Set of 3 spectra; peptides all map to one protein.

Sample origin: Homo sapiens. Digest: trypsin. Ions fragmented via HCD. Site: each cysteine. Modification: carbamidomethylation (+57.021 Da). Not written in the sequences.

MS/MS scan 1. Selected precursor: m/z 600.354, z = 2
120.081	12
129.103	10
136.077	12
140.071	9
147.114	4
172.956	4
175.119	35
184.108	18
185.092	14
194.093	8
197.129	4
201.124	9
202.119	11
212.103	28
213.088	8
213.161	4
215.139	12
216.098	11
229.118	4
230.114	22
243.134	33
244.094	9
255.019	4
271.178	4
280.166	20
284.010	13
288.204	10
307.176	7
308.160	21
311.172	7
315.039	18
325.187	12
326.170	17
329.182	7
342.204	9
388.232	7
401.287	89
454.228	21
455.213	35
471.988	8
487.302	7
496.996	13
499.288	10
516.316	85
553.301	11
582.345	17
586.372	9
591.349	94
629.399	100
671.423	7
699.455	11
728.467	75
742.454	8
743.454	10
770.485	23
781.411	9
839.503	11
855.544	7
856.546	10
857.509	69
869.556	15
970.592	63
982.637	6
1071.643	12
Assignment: QTLEVIN[+0.9840]LLR, probability 99%
Interpreted peaks:
120.081	12	unknown
129.103	10	unknown
136.077	12	unknown
140.071	9	unknown
147.114	4	unknown
172.956	4	unknown
175.119	35	y1
184.108	18	unknown
185.092	14	unknown
194.093	8	unknown
197.129	4	int(TL-18)
201.124	9	int(EV-28)
202.119	11	a2
212.103	28	b2-18
213.088	8	b2-17
213.161	4	int(VI)
215.139	12	int(TL)
216.098	11	unknown
229.118	4	int(EV)
230.114	22	b2
243.134	33	int(LE)
244.094	9	unknown
255.019	4	unknown
271.178	4	y2-17
280.166	20	unknown
284.010	13	unknown
288.204	10	y2
307.176	7	unknown
308.160	21	unknown
311.172	7	unknown
315.039	18	unknown
325.187	12	b3-18
326.170	17	b3-17
329.182	7	unknown
342.204	9	int(LEV)
388.232	7	unknown
401.287	89	y3
454.228	21	b4-18
455.213	35	b4-17
471.988	8	unknown
487.302	7	unknown
496.996	13	unknown
499.288	10	y4-17
516.316	85	y4
553.301	11	b5-18
582.345	17	unknown
586.372	9	unknown
591.349	94	p-18^2+
629.399	100	y5
671.423	7	unknown
699.455	11	unknown
728.467	75	y6
742.454	8	unknown
743.454	10	unknown
770.485	23	unknown
781.411	9	b7-18
839.503	11	y7-18
855.544	7	unknown
856.546	10	unknown
857.509	69	y7
869.556	15	unknown
970.592	63	y8
982.637	6	unknown
1071.643	12	y9

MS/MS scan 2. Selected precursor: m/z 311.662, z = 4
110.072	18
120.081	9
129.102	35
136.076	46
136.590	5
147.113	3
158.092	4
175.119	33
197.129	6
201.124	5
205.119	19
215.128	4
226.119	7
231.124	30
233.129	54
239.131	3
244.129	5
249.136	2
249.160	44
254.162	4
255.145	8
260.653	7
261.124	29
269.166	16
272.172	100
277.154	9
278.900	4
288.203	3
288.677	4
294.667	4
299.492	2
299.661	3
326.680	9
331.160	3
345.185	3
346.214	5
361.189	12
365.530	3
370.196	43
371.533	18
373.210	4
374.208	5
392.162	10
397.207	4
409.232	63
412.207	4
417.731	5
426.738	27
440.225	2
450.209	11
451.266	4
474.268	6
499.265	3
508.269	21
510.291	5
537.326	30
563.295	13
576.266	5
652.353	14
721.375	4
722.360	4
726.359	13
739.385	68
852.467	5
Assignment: MPYISDKHPR, probability 99%
Interpreted peaks:
110.072	18	immonium H
120.081	9	unknown
129.102	35	unknown
136.076	46	immonium Y
136.590	5	y2^2+
147.113	3	unknown
158.092	4	y1-17
175.119	33	y1
197.129	6	unknown
201.124	5	int(IS)
205.119	19	y3^2+
215.128	4	unknown
226.119	7	unknown
231.124	30	unknown
233.129	54	int(PY-28)
239.131	3	unknown
244.129	5	int(DK)
249.136	2	unknown
249.160	44	int(YI-28)
254.162	4	y2-18
255.145	8	y2-17
260.653	7	y4-17^2+
261.124	29	int(PY)
269.166	16	y4^2+
272.172	100	y2
277.154	9	int(YI)
278.900	4	y9^4+
288.203	3	unknown
288.677	4	unknown
294.667	4	unknown
299.492	2	unknown
299.661	3	unknown
326.680	9	y5^2+
331.160	3	int(SDK)
345.185	3	unknown
346.214	5	unknown
361.189	12	y6-18^2+
365.530	3	unknown
370.196	43	y6^2+
371.533	18	y9^3+
373.210	4	unknown
374.208	5	int(PYI)
392.162	10	b3
397.207	4	unknown
409.232	63	y3
412.207	4	unknown
417.731	5	y7-18^2+
426.738	27	y7^2+
440.225	2	unknown
450.209	11	unknown
451.266	4	unknown
474.268	6	unknown
499.265	3	y8-18^2+
508.269	21	y8^2+
510.291	5	unknown
537.326	30	y4
563.295	13	unknown
576.266	5	int(PYISD)
652.353	14	y5
721.375	4	y6-18
722.360	4	y6-17
726.359	13	unknown
739.385	68	y6
852.467	5	y7

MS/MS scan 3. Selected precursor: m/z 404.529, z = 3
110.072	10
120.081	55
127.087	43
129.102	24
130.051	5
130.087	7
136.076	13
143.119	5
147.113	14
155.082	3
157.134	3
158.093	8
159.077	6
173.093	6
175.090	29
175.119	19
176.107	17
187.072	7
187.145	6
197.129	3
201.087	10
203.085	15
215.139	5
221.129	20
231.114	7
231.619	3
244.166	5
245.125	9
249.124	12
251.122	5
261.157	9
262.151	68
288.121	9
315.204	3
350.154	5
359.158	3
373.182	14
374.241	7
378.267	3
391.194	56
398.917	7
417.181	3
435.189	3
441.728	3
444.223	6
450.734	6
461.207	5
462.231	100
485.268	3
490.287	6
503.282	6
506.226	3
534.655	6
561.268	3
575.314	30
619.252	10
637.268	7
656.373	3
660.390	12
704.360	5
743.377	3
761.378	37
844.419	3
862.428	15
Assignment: AMFTGELAESR, probability 99%
Interpreted peaks:
110.072	10	unknown
120.081	55	immonium F
127.087	43	unknown
129.102	24	unknown
130.051	5	unknown
130.087	7	unknown
136.076	13	unknown
143.119	5	unknown
147.113	14	unknown
155.082	3	unknown
157.134	3	unknown
158.093	8	y1-17
159.077	6	int(TG)
173.093	6	int(AE-28)
175.090	29	a2
175.119	19	y1
176.107	17	unknown
187.072	7	int(GE)
187.145	6	unknown
197.129	3	unknown
201.087	10	int(AE)
203.085	15	b2
215.139	5	unknown
221.129	20	int(FT-28)
231.114	7	int(FT-18)
231.619	3	y4^2+
244.166	5	unknown
245.125	9	y2-17
249.124	12	int(FT)
251.122	5	unknown
261.157	9	unknown
262.151	68	y2
288.121	9	int(TGE)
315.204	3	unknown
350.154	5	b3
359.158	3	unknown
373.182	14	y3-18
374.241	7	unknown
378.267	3	unknown
391.194	56	y3
398.917	7	unknown
417.181	3	unknown
435.189	3	int(FTGE)
441.728	3	unknown
444.223	6	y4-18
450.734	6	unknown
461.207	5	unknown
462.231	100	y4
485.268	3	unknown
490.287	6	unknown
503.282	6	unknown
506.226	3	unknown
534.655	6	unknown
561.268	3	unknown
575.314	30	y5
619.252	10	b6-18
637.268	7	b6
656.373	3	unknown
660.390	12	unknown
704.360	5	y6
743.377	3	unknown
761.378	37	y7
844.419	3	y8-18
862.428	15	y8

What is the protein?
Kelch-like protein 20 (KLHL20, Q9Y2M5).

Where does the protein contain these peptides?
MPYISDKHPR (43-52), QTLEVINLLR (53-62), AMFTGELAESR (95-105).

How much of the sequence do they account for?
Coverage 5% (31/609 residues).